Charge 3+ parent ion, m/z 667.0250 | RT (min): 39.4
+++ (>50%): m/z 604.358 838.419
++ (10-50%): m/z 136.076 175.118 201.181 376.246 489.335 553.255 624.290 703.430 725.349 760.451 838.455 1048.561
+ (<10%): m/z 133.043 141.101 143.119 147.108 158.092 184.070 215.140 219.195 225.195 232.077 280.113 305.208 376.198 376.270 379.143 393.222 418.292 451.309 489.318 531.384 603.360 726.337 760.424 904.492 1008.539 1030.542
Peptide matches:
#1 (+304.21)-ALDVGSGSGILTAC(+57.02)FAR: 99%
Modifications: an iTRAQ 8-plex tag on the N-terminus and carbamidomethylation on C14
Formula: C79[13C]7H143N24[15N]O27S
Error: +1.0 ppm
Matched intensity: 75%
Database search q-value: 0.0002
Protein's organism: Felis catus
Measured neutral mass: 1998.053 Da
Peak annotations:
175.118	y1
393.222	y3
553.255	y4
624.290	y5
725.349	y6
838.419	y7
1008.539	y9
376.246	b1
489.335	b2
604.358	b3
703.430	b4
760.451	b5
904.492	b7
1048.561	b9
158.092	y1-17
376.198	y3-17
1030.542	b9-18
215.140	int. LT
379.143	int. AC(+57.02)F
133.043	imm C(cam)

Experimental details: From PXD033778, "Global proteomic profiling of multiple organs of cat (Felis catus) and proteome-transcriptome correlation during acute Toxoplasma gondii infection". The sample was prepared from Felis catus. Experimental condition: time: 7 days post-infection. Protease for the digest: trypsin. Measurements were performed with TripleTOF 5600 as the instrument.